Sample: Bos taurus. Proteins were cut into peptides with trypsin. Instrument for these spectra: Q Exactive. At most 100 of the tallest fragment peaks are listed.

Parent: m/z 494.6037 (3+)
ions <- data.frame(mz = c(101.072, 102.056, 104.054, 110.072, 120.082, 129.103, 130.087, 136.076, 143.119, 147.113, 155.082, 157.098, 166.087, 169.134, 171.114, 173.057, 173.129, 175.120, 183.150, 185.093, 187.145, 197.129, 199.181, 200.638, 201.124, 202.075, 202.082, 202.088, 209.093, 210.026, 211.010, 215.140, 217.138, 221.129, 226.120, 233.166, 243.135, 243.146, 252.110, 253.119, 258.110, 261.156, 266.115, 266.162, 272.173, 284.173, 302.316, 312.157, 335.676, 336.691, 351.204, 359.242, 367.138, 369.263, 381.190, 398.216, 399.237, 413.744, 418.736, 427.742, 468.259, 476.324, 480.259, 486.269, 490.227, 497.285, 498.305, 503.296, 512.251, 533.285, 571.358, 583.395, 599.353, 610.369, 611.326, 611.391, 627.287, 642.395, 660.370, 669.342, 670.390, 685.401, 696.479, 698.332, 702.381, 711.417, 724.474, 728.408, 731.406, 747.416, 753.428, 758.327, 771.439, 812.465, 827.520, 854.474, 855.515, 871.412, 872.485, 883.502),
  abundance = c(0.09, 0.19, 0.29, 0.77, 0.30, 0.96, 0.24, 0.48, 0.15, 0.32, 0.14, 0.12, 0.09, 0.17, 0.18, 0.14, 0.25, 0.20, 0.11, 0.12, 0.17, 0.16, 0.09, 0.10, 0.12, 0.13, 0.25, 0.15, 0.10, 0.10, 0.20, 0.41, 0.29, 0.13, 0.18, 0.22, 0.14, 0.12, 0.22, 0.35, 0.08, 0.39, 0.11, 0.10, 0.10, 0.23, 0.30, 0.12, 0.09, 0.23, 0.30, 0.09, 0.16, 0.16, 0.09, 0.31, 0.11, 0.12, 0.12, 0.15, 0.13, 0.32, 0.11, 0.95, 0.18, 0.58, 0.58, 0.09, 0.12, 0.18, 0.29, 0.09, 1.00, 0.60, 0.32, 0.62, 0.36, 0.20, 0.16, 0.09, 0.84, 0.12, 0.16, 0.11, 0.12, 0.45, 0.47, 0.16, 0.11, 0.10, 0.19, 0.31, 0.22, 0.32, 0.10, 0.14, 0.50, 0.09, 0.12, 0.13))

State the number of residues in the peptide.
Residue count: 12.

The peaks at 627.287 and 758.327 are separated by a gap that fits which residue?
The observed gap, 131.040, agrees with the residue mass of methionine (M), 131.040.

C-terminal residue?
Lysine, symbol K.

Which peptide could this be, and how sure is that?
* RLVELLMHNDNK	near certain

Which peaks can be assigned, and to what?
{"y1": 147.11, "y2": 261.16, "y4": 490.23, "y5": 627.29, "y6": 758.33, "y7": 871.41, "b3": 369.26, "b4": 498.31, "b5": 611.39, "b6": 724.47, "b7": 855.52, "b10(2+)": 611.33, "y1-18": 129.10, "y1-17": 130.09, "y2-18": 243.15, "a5": 583.40, "a6": 696.48, "a7": 827.52, "HND internal": 367.14, "imm. E": 102.06, "imm. M": 104.05, "imm. H": 110.07}

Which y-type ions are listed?
y1, y2, y4, y5, y6 and y7.

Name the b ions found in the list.
b3, b4, b5, b6, b7 and b10.

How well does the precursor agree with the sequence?
The theoretical value, m/z 494.6013, yields a relative error of +4.9 ppm.